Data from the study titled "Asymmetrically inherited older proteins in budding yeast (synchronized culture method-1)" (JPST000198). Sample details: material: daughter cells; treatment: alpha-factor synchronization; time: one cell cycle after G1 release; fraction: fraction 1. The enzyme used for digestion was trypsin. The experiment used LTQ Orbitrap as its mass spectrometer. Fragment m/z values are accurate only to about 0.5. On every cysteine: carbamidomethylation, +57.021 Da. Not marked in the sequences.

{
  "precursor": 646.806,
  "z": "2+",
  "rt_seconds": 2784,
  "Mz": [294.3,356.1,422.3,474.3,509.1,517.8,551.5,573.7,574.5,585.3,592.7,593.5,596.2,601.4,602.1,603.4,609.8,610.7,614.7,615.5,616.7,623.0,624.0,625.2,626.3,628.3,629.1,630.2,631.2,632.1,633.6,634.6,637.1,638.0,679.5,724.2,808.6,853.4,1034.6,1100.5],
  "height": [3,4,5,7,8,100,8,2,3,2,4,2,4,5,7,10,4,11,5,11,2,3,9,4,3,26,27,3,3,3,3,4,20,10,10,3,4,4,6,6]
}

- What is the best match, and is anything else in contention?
  EEPEEQEQLR[Label:13C(6)] [confident]

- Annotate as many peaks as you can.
  y_2 = 294.3 | b_3 = 356.1 | y_3 = 422.3 | y_8-18^2 = 509.1 | y_8^2 = 517.8 | y_4 = 551.5 | y_5 = 679.5 | y_6 = 808.6 | b_7-18 = 853.4 | y_8 = 1034.6

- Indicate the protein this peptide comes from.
  EH domain-containing and endocytosis protein 1 (EDE1, P34216), residues 499 to 508.

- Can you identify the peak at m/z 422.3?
  The ion y_3 gives the peak at m/z 422.3; it corresponds to the last 3 residues (QLR), charge 1+.

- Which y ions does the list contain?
  y2, y3, y4, y5, y6 and y8.

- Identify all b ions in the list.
  b3.